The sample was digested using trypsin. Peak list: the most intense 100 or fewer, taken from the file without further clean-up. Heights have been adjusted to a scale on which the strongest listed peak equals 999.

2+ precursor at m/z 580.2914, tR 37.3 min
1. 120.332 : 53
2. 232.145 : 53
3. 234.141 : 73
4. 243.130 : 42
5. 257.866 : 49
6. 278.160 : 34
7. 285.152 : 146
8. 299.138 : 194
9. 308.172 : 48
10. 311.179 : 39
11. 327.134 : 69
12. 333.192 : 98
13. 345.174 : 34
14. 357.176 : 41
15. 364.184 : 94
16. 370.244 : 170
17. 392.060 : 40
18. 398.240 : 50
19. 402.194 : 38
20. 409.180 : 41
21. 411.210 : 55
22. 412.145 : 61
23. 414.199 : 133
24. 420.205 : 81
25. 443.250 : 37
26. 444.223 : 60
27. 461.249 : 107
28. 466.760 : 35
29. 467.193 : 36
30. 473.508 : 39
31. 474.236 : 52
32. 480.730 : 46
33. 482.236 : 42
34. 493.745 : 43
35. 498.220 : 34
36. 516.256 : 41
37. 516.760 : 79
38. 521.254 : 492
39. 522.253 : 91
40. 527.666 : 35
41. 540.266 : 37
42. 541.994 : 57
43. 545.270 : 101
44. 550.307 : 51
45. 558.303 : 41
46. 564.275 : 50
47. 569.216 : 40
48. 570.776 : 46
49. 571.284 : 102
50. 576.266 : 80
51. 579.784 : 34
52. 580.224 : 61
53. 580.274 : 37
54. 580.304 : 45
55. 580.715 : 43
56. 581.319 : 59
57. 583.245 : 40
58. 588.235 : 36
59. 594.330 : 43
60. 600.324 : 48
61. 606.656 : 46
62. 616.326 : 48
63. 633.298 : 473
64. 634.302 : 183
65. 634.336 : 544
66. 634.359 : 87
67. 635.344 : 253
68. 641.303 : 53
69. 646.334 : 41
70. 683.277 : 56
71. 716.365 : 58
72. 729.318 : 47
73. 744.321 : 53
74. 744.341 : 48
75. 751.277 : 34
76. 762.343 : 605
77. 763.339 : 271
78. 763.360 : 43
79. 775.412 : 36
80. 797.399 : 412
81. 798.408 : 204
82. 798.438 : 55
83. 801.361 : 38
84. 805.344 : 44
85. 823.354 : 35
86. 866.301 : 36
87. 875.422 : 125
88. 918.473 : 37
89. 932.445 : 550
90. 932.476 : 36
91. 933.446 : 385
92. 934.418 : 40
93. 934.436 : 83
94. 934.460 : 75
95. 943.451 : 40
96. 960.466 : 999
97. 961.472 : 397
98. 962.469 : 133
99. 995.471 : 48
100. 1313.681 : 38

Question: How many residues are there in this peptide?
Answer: Residues: 11.

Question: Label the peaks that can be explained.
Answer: 333.192 -> y2, 461.249 -> y3, 633.298 -> y5, 762.343 -> y6, 875.422 -> y7, 932.445 -> y8, 516.256 -> y9^2, 285.152 -> b4, 398.240 -> b5, 444.223 -> y3-17, 744.321 -> y6-18, 370.244 -> a5, 571.284 -> precursor-18^2, 357.176 -> internal GIEG, 634.302 -> y5 13C, 763.339 -> y6 13C, 933.446 -> y8 13C

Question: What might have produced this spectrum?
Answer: AGVGIEGDQWK
Confidence: 99%
Close rivals: none found
Further peaks fit a co-eluting peptide: SIYYITGESK/2 at m/z 580.79, with 364.184 -> b3, 420.205 -> y4, 521.254 -> y5, 634.336 -> y6, 797.399 -> y7, 960.466 -> y8